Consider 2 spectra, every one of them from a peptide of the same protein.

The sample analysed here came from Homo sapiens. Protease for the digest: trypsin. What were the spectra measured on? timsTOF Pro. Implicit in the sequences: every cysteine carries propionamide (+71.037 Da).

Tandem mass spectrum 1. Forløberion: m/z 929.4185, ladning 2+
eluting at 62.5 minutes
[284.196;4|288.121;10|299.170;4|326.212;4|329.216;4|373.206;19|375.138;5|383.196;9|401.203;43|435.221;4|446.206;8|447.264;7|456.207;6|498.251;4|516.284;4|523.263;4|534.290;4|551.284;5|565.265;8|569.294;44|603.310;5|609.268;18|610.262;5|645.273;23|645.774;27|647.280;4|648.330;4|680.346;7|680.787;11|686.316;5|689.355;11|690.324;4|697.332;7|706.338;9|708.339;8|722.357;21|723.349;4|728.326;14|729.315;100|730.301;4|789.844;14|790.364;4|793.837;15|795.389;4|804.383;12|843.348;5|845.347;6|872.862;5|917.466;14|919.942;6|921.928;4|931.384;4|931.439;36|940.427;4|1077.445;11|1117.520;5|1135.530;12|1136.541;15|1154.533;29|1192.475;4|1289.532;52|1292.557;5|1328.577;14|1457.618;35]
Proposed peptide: LSAEPAPDFSDYSEMAK
Posterior probability: 0.99
Annotation:
mz,ion
729.315,y13^2
1289.532,y11
569.294,b6
401.203,b4
1457.618,y13
645.774,y11^2 iso1
645.273,y11^2
373.206,a4
793.837,y14^2
728.326,y6
680.787,y12^2
1077.445,y9
288.121,int. SAE
383.196,b4-H2O
565.265,y5
843.348,y7
872.862,y16^2
551.284,b6-H2O
648.330,b7-H2O
498.251,b5
1192.475,y10

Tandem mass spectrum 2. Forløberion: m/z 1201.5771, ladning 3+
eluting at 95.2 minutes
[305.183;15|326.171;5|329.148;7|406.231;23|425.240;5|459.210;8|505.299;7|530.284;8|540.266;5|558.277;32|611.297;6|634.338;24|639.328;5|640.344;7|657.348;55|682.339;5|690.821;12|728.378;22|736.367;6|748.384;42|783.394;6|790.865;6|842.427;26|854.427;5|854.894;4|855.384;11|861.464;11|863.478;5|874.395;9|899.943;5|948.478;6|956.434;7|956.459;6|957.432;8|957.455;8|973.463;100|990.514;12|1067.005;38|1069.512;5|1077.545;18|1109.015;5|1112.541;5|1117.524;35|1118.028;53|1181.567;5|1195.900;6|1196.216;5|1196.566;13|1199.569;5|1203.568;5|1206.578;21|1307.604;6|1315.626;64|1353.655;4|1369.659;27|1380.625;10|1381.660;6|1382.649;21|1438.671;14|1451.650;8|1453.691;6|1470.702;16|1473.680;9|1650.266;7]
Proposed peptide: VTEEVVANMPEGLTPDLVQEACESELNEVTGTK
Posterior probability: 0.99
Annotation:
mz,ion
973.463,b9
1315.626,y24^2
657.348,b6
1118.028,y20^2 iso1
748.384,y7
1067.005,y19^2
1117.524,y20^2
558.277,b5
1369.659,b13
842.427,b8
634.338,y6
406.231,y4
728.378,b7
1206.578,y11
1077.545,y10
1470.702,b14
305.183,y3
690.821,y12^2
990.514,y9
861.464,y8
1380.625,y12
1473.680,y27^2
459.210,b4
957.432,b9-NH3 iso1
1451.650,y13
530.284,a5
956.434,b9-NH3
329.148,int. QEA
505.299,y5
1453.691,b14-NH3
1195.900,p-NH3^3
790.865,y14^2
1181.567,b11-H2O
639.328,b6-H2O
1109.015,y20-NH3^2
540.266,b5-H2O
682.339,int. PDLVQE
425.240,int. PDLV
326.171,int. PDL
1199.569,b11
854.894,y15^2

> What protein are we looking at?
Reticulon-4 (RTN4, Q9NQC3).

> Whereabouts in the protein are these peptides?
VTEEVVANMPEGLTPDLVQEACESELNEVTGTK (538-570), LSAEPAPDFSDYSEMAK (707-723).

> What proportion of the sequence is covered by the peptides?
4% of the protein: 50 of 1192 residues.